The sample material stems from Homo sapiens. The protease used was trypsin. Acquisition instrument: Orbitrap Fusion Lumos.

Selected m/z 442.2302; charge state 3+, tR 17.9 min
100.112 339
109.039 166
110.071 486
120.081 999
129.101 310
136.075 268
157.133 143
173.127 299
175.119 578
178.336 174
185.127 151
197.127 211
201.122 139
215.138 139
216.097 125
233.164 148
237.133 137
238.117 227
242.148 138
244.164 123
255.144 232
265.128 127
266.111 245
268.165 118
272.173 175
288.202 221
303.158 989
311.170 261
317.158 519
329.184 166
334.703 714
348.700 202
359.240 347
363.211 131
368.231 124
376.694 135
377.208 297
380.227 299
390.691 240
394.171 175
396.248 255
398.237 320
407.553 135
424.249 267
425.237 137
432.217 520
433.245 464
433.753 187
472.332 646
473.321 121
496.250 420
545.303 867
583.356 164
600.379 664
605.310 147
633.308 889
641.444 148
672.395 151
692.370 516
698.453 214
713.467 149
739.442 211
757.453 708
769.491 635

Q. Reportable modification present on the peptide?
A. Yes. Reportable: cyclisation to pyroglutamate on the N-terminus.

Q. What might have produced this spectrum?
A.
1. (pyro)-QRVEHFLEQR 98%

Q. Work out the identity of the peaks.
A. 120.081 -> Imm-F | 633.308 -> b5 | 545.303 -> y4 | 175.119 -> y1 | 432.217 -> y3 | 317.158 -> b5++ | 692.370 -> y5 | 110.071 -> Imm-H | 496.250 -> b4 | 390.691 -> b6++ | 605.310 -> a5

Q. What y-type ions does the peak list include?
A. y1, y3, y4 and y5.

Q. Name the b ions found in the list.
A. b4, b5 and b6.